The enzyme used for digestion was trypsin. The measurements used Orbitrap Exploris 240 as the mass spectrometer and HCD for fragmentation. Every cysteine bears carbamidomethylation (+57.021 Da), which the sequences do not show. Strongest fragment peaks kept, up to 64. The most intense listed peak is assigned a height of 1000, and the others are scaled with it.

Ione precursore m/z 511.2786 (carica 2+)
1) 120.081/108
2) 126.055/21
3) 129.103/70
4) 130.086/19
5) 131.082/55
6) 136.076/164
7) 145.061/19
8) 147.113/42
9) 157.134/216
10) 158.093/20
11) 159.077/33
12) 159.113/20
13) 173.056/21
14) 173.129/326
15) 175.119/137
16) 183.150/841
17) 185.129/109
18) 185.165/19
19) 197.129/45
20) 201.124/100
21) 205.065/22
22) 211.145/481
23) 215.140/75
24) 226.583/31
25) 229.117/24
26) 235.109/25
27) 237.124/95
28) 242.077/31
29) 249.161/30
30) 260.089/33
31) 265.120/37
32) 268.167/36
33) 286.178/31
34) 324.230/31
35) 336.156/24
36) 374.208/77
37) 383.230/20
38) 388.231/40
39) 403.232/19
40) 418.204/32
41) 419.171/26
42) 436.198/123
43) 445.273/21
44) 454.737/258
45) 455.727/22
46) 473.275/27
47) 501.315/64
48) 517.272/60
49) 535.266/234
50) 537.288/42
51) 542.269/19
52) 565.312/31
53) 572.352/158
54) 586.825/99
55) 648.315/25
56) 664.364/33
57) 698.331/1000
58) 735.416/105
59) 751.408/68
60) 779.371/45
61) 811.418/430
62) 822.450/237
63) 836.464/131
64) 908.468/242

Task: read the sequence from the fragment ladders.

Neutral precursor mass: 1020.543 Da, from m/z 511.2786 at charge 2+.

We read the y series from the C-terminus, starting from water plus a proton (19.018):
y1 175.119: +156.101 = R
y3 436.198: +261.079 = maybe C(+57.02) + T, or M(+15.99) + N; order not shown
y4 535.266: +99.068 = V
y5 698.331: +163.065 = Y
y6 811.418: +113.087 = L/I
y7 908.468: +97.050 = P
Step from the last y ion to MH+: 113.08 = L/I

Stepping through the b ions from the N-terminus, beginning from a proton (1.007):
b2 211.145: +210.138 = maybe L/I + P; order not shown
b3 324.230: +113.085 = L/I

Putting the steps together: LPLYV[gap 261.079]R. This is not a full sequence. L is written for L/I.

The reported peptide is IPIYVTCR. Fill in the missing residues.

Gap 261.079 -> TC(cam) (261.078)
Calculated mass 1020.543 Da; observed 1020.543 Da.

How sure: 99%
Annotation: {"175.119": "y1", "436.198": "y3", "535.266": "y4", "698.331": "y5", "811.418": "y6", "908.468": "y7", "454.737": "y7(2+)", "211.145": "b2", "324.230": "b3", "158.093": "y1-NH3", "419.171": "y3-NH3", "183.150": "a2", "173.129": "internal VT-CO", "201.124": "internal VT", "374.208": "internal PIY", "473.275": "internal PIYV", "136.076": "immonium Y"}
Probable co-eluting peptide: ALTYAIVNR/2 at m/z 510.80, with b2 185.129, b3 286.178, y3 388.231, y4 501.315, y5 572.352, y6 735.416, y7 836.464